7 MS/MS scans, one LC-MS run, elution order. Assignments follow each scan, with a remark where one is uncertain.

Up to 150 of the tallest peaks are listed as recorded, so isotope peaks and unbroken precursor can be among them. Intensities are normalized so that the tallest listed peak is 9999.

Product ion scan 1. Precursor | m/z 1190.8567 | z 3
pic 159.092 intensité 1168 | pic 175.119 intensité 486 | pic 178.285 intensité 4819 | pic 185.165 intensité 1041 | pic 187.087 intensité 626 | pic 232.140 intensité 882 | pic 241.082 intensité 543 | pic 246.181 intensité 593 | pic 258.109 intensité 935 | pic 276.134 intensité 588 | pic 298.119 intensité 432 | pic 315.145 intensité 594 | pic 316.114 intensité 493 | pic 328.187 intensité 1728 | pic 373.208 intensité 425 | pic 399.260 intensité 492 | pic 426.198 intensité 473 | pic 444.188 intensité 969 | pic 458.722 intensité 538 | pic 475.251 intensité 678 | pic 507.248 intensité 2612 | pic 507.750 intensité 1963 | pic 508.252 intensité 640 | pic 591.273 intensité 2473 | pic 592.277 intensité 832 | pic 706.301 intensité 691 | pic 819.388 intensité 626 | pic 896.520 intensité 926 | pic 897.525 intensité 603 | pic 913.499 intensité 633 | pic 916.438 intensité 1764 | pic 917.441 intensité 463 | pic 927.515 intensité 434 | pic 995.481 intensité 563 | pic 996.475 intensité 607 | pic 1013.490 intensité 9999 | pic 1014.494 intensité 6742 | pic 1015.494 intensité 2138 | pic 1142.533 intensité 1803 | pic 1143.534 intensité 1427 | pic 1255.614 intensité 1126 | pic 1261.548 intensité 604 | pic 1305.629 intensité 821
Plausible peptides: {"QEWQEENTLHEWDEGEFQLEPPLDTEEGR": "90%"}
Calculated mass: 3569.5495 Da
Error: -0.3 ppm
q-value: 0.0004
From protein: Acidic protein MsyB (msyB, P25738)
Species: Escherichia coli
Ions assigned:
imm(W) 159.092
y1 175.119
y2 232.140
b2-NH3 241.082
b2 258.109
int FQ 276.134
int WQ 315.145
int EGE 316.114
b3 444.188
y8++ 458.722
y9++ 507.248
y9++ 13C 507.750
y9++ 13C2 508.252
y5 591.273
y5 13C 592.277
y6 706.301
y7 819.388
y8 916.438
y8 13C 917.441
y9-H2O 995.481
y9 1013.490
y9 13C 1014.494
y9 13C2 1015.494
y10 1142.533
y10 13C 1143.534
y11 1255.614

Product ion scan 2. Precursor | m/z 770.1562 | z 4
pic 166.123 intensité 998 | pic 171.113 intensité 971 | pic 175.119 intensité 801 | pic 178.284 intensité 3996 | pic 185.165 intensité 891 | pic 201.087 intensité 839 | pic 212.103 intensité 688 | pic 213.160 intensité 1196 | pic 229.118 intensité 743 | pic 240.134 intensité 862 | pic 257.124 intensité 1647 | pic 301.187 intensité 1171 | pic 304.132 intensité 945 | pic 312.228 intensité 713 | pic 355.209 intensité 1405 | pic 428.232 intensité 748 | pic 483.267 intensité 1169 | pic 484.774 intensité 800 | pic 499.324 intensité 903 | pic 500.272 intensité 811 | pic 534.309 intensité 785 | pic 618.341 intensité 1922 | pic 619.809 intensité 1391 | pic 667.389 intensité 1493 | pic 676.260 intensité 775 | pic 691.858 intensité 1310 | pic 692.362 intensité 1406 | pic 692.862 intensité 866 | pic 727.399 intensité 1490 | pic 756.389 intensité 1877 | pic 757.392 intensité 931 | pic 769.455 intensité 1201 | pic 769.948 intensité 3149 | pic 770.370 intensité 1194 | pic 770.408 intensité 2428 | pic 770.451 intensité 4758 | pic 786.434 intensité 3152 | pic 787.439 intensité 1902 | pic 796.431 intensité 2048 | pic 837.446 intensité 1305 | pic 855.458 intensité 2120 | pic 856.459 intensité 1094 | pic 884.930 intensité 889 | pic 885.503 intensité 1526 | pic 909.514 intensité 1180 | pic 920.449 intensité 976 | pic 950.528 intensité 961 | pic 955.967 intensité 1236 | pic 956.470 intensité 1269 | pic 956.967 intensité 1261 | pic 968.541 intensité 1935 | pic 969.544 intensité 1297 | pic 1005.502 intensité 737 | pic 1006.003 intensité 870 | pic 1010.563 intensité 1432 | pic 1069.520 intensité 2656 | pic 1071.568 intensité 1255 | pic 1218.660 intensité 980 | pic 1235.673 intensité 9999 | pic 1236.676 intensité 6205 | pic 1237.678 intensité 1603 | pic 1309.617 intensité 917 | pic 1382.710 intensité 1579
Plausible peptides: {"GAQATDIVVLVVAADDGVM[Oxidation]PQTIEAIQHAK isolated at M+1": "90%"}
Calculated mass: 3075.5911 Da
Ions assigned:
int VA 171.113
int IV-CO 185.165
int EA 201.087
int IV 213.160
int DI 229.118
b3 257.124
int GVM[Oxidation] 304.132
int IVV 312.228
y3 355.209
y4 483.267
y11++ 618.341
y6 667.389
y12++ 691.858
y12++ 13C 692.362
y12++ 13C2 692.862
b8 756.389
b8 13C 757.392
y7 796.431
b9-H2O 837.446
b9 855.458
b9 13C 856.459
y16++ 884.930
y8 909.514
y17++ 920.449
b10-H2O 950.528
y18++ 955.967
y18++ 13C 956.470
y18++ 13C2 956.967
b10 968.541
b10 13C 969.544
y19++ 1005.502
y19++ 13C 1006.003
y9 1010.563
y11 1235.673
y11 13C 1236.676
y11 13C2 1237.678
y12 1382.710

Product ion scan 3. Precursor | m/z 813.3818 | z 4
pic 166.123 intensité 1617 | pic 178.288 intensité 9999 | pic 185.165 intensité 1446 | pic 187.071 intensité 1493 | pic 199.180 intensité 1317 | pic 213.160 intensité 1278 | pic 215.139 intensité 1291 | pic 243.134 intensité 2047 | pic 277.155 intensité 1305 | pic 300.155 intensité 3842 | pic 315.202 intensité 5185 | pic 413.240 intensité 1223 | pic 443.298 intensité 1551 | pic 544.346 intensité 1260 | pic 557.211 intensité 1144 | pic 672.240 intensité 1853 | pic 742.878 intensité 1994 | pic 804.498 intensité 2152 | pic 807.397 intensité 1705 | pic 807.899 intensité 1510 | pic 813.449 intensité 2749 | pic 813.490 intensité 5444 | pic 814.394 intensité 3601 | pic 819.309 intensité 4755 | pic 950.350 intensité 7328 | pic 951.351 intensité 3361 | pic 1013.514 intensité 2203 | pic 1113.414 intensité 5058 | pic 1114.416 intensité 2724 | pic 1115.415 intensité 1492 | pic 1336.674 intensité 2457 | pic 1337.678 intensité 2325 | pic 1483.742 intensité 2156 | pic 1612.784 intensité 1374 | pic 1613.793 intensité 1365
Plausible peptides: {"C[Carbamidomethyl]SDHTAFMYLGELIEFSNTDDLFTKPAK": "90%"}
Calculated mass: 3249.4999 Da
Error: -0.5 ppm
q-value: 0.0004
From protein: Phosphate import ATP-binding protein PstB (pstB, P0AAH2)
Species: Escherichia coli
Ions assigned:
int GE 187.071
int EL-CO 215.139
int EL 243.134
int YL 277.155
int LGE 300.155
y3 315.202
int LGEL 413.240
y4 443.298
y5 544.346
b9++ 557.211
b6 672.240
y7 804.498
b7 819.309
b8 950.350
b8 13C 951.351
b9 1113.414
b9 13C 1114.416
b9 13C2 1115.415
y12 1336.674
y12 13C 1337.678
y13 1483.742
y14 1612.784
y14 13C 1613.793

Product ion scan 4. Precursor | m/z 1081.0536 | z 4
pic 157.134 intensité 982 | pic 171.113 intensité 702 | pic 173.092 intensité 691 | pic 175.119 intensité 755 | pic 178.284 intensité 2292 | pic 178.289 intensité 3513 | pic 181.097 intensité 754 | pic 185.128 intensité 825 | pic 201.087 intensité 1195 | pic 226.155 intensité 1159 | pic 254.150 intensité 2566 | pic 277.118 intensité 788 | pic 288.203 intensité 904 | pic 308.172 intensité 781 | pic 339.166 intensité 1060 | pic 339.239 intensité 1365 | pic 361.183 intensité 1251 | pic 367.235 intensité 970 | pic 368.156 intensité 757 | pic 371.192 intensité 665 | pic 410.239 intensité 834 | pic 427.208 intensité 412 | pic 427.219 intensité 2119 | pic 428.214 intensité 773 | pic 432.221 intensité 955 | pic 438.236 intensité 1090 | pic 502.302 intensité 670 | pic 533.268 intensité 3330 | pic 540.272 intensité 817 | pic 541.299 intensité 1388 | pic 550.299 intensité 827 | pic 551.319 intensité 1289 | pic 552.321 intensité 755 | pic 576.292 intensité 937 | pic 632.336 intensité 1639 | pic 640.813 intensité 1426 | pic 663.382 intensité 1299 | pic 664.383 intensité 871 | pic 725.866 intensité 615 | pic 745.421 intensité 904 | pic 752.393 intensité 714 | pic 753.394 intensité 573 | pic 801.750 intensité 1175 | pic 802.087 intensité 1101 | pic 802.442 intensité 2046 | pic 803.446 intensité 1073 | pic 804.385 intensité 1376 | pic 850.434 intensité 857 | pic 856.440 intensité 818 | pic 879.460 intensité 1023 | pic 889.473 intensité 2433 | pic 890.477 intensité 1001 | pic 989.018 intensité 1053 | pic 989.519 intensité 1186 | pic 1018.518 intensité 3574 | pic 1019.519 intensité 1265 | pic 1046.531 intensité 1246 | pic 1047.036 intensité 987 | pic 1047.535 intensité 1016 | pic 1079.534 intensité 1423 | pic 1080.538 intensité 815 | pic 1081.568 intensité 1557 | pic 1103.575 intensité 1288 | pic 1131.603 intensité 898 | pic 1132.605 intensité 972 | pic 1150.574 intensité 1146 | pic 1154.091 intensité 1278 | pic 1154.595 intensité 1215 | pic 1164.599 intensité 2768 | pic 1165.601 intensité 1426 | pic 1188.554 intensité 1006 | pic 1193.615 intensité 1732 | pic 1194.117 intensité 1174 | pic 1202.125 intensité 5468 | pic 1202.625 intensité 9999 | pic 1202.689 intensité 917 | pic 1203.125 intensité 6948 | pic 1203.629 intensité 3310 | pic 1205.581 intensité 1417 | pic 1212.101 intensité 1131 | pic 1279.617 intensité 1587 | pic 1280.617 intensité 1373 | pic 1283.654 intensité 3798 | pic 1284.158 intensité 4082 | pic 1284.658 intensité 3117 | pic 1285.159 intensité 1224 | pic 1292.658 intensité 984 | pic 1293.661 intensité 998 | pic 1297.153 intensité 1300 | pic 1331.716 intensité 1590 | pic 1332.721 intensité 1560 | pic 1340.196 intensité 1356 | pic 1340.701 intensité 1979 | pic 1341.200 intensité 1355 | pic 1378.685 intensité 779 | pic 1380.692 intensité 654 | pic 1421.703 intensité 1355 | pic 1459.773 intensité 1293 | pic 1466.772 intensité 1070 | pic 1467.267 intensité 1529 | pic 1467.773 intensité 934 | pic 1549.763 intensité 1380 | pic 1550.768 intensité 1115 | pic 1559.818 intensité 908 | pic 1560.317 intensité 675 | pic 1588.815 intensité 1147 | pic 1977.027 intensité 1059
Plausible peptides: {"AIENLTQGNYTPSPGVIYPTLDFLQEQSLITIREEEGGK": "90%"}
Calculated mass: 4320.1802 Da
Error: +1.2 ppm
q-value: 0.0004
From protein: Transcriptional regulator YqjI (yqjI, P64588)
Species: Escherichia coli
Ions assigned:
a2 157.134
b2 185.128
int PGV 254.150
int PSPG 339.166
int PGVI 367.235
int LQE 371.192
int PTLD 427.219
b4 428.214
int PSPGV 438.236
b5 541.299
int PSPGVI 551.319
int PSPGVI 13C 552.321
b7-H2O 752.393
b7-H2O 13C 753.394
y21+++ 801.750
y21+++ 13C 802.087
y7 804.385
y15-NH3++ 850.434
y17++ 989.018
y17++ 13C 989.519
y9 1018.518
y9 13C 1019.519
y18++ 1046.531
y18++ 13C 1047.036
y18++ 13C2 1047.535
y10 1131.603
y10 13C 1132.605
b11-NH3 1188.554
y21-NH3++ 1193.615
y21-NH3++ 13C 1194.117
y21++ 1202.125
y21++ 13C 1202.625
y21++ 13C2 1203.125
y21++ 13C3 1203.629
b11 1205.581
y22++ 1283.654
y22++ 13C 1284.158
y22++ 13C2 1284.658
y22++ 13C3 1285.159
y12 1331.716
y12 13C 1332.721
y23++ 1340.196
y23++ 13C 1340.701
y23++ 13C2 1341.200
y13 1459.773
y26++ 1466.772
y26++ 13C 1467.267
y26++ 13C2 1467.773
y14 1588.815
y17 1977.027

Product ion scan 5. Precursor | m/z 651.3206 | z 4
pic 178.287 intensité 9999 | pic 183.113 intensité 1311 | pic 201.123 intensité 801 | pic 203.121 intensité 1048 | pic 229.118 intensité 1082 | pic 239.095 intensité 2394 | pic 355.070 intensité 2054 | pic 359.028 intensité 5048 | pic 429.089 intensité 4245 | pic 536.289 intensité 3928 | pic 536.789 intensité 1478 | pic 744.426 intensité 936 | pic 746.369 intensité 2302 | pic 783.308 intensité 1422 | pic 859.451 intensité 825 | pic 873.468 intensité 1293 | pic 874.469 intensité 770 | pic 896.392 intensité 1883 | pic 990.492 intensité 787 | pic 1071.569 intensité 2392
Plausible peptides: {"LHNM[Oxidation]EDLFGEVMVPTEEVVEIR": "30%", "LHNMEDLFGEVM[Oxidation]VPTEEVVEIR": "30%"}
Localization is not certain.
Ions assigned for the leading candidate:
y9++ 536.289
y9++ 13C 536.789
y6 744.426
y7 873.468
y7 13C 874.469
y9 1071.569

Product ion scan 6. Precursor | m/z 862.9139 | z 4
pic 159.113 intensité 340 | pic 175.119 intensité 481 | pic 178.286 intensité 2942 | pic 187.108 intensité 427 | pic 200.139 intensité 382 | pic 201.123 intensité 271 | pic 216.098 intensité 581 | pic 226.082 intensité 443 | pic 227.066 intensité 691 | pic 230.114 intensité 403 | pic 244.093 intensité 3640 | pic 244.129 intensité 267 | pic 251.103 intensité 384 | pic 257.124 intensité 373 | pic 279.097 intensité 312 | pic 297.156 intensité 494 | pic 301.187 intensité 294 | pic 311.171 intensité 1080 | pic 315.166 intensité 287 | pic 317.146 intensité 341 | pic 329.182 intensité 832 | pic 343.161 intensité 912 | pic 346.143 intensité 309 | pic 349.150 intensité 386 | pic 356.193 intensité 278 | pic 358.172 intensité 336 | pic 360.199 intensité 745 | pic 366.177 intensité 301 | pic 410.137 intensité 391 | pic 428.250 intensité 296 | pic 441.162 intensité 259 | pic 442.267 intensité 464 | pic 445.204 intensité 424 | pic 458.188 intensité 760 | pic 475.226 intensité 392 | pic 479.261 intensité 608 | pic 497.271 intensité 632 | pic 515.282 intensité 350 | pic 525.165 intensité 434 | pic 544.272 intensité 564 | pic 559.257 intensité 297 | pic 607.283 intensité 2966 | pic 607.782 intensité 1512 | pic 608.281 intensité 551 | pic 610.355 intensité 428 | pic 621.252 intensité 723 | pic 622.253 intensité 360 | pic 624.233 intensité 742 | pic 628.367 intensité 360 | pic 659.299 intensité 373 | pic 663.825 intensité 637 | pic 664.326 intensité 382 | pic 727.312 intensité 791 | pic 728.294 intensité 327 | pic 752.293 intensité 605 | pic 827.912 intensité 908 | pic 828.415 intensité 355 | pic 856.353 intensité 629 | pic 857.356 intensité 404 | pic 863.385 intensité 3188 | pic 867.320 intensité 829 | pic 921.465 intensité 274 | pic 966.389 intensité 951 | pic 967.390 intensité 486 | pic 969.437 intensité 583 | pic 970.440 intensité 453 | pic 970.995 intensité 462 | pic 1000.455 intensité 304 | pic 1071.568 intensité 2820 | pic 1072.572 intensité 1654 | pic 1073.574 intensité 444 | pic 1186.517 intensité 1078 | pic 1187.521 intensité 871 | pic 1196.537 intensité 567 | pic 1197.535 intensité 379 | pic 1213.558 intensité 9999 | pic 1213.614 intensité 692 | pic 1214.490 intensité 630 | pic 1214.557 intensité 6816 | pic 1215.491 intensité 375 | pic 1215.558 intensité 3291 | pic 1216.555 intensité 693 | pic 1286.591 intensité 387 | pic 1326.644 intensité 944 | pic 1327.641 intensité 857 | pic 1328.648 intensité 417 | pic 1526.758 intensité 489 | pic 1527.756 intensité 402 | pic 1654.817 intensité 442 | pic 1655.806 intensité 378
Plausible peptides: {"DQVDYMDVSTQQVVSVGASLIPFLEHDDANR": "99%"}
Calculated mass: 3447.6253 Da
Error: +0.4 ppm
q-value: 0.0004
From protein: DNA-directed RNA polymerase subunit beta (rpoB, P0A8V4)
Species: Escherichia coli
Ions assigned:
int VS-CO 159.113
y1 175.119
int VS 187.108
int SL 201.123
a2 216.098
b2-H2O 226.082
b2-NH3 227.066
int TQ 230.114
b2 244.093
int SVG 244.129
int DY-CO 251.103
int QQ 257.124
int DY 279.097
a3 315.166
int STQ 317.146
int GASL 329.182
b3 343.161
int MDV 346.143
int QQV 356.193
int TQQ 358.172
y3 360.199
int DYM 410.137
b4-NH3 441.162
int STQQ 445.204
b4 458.188
y4 475.226
int DYMD 525.165
y10++ 607.283
y10++ 13C 607.782
y10++ 13C2 608.281
b5 621.252
b5 13C 622.253
y11++ 663.825
y11++ 13C 664.326
y6 727.312
b6 752.293
y15++ 827.912
y15++ 13C 828.415
y7 856.353
y7 13C 857.356
b7 867.320
b8 966.389
b8 13C 967.390
y8 969.437
y8 13C 970.440
y10-NH3 1196.537
y10-NH3 13C 1197.535
y10 1213.558
y10 13C 1214.557
y10 13C2 1215.558
y10 13C3 1216.555
y11 1326.644
y11 13C 1327.641
y11 13C2 1328.648
y13 1526.758
y13 13C 1527.756
y15 1654.817
y15 13C 1655.806

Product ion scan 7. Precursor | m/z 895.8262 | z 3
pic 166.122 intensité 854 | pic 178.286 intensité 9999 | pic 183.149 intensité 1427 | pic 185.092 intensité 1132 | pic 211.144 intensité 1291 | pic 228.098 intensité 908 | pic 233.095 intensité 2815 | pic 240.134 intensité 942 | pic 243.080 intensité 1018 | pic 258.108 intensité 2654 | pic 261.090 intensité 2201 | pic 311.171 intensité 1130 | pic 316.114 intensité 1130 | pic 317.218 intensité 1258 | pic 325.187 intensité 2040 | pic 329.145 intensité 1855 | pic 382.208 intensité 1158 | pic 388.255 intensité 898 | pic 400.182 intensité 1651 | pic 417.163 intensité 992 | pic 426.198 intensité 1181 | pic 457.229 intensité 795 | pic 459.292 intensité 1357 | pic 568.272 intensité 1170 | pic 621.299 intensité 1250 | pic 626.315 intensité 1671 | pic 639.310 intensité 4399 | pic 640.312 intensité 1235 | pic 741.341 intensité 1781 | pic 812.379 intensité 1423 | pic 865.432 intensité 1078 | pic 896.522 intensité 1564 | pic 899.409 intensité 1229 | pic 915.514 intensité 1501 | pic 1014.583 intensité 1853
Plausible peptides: {"EMLPIVDKPMIQYIVDEIVAAGIK": "90%"}
Calculated mass: 2684.4533 Da
Error: +1.3 ppm
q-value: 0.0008
From protein: UTP--glucose-1-phosphate uridylyltransferase (galF, P0AAB7)
Species: Escherichia coli
Ions assigned:
a2 233.095
b2-H2O 243.080
b2 261.090
y3 317.218
y4 388.255
int IVDE 457.229
y5 459.292
y9 915.514
y10 1014.583

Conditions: Taxon: Escherichia coli. The study develops and validates false-discovery-rate estimation for protein-protein interactions identified by crosslinking mass spectrometry in E. coli. In this dataset, complexes affinity-purified from E. coli K12 strains with endogenously SPA-tagged RpoB, NusG or YacL were crosslinked with the photoactivatable crosslinker sulfo-SDA. Crosslinked peptides were separated by size exclusion and acquired per fraction in duplicate injections to map the binding site of YacL on RNA polymerase. Sample conditions: run type: fraction series; strain: K12; material: affinity pull-down eluate from cell lysate; genotype: SPA-tagged nusG; treatment: anti-FLAG pull-down, bait NusG; extract: sulfo-SDA crosslinked tryptic peptides, peptide size exclusion fraction; fraction: SEC fraction 06. The protein sample was treated with trypsin for digestion. Note that the instrument was Orbitrap Fusion Lumos.